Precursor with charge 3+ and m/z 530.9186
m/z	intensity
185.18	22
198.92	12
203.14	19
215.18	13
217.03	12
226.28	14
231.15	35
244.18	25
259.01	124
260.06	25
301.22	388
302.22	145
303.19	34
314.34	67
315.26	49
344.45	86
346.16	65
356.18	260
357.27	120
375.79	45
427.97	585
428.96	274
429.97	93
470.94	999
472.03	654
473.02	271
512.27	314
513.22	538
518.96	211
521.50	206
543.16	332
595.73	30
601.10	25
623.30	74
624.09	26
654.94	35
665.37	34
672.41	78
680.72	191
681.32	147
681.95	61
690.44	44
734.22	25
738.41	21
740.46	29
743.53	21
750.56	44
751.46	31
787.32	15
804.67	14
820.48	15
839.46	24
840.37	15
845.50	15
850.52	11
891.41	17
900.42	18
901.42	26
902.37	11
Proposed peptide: DDDGRLN[+0.9840]NFAVEPK
Reliability: 0.85
Runners-up: DDDGRLNN[+0.9840]FAVEPK (0.15)
Modifications: deamidation on N7
Chemical formula: C67H103N19O26
Theoretical neutral mass: 1589.7322 Da
Explained intensity: 15%
Bond coverage: 7 of 13
Order taken from the database: G4-N7, A10-E12, P13-K14
Peak annotations, assuming the first:
y2	244.18
y5	543.16
y6	690.44
y11^2	623.30
y12^2	680.72
y13^2	738.41
b2	231.15
b3	346.16
b7	787.32
y3-NH3	356.18

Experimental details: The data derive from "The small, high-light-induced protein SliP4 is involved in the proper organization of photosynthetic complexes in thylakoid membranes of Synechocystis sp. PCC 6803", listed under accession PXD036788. Organism of origin: Synechocystis sp. PCC 6803. Proteins were cut into peptides with trypsin. MS instrument: LTQ Orbitrap Velos. Expect fragment mass errors of up to 0.5 m/z.